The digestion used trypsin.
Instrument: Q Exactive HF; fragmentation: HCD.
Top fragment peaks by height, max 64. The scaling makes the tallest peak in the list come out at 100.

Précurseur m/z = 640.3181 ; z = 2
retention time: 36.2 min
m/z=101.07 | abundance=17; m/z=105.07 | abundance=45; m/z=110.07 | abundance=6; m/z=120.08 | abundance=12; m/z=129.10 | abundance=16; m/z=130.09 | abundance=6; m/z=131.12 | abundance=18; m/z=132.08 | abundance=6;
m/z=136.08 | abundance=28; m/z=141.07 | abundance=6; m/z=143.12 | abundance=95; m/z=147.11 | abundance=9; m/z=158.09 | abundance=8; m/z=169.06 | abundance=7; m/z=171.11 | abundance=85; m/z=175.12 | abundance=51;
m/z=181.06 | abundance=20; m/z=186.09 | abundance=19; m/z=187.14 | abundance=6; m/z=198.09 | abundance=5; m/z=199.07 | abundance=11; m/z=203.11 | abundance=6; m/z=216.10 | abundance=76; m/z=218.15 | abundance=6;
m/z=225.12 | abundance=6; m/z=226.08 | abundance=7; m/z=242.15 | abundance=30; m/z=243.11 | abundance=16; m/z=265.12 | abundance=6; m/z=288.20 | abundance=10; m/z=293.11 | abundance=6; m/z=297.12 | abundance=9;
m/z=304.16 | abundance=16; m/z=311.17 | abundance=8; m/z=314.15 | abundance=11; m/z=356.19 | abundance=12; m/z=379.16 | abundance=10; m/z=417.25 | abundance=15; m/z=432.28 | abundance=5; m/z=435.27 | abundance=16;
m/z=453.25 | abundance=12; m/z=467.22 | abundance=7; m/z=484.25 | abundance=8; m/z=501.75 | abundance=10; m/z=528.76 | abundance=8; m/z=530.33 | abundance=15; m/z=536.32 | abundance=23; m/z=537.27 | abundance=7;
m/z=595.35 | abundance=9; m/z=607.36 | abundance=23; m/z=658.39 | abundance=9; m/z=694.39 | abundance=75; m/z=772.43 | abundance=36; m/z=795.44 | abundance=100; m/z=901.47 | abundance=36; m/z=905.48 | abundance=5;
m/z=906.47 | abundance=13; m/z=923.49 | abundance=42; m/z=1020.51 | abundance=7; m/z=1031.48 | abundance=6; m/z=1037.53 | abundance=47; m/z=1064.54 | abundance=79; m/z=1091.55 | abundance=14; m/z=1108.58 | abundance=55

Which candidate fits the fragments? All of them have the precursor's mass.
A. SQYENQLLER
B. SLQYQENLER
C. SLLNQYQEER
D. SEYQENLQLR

SQYENQLLER, labeled A. Matches among the b and y ions: 10 for A, 3 for B, 2 for C and 3 for D.

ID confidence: firm, 99%
Peaks accounted for: 101.07 Imm-Q; 136.08 Imm-Y; 158.09 y1-NH3; 175.12 y1; 198.09 b2-H2O; 199.07 b2-NH3; 216.10 b2; 304.16 y2; 356.19 internal NQL; 379.16 b3; 417.25 y3; 530.33 y4; 658.39 y5; 772.43 y6; 901.47 y7; 1064.54 y8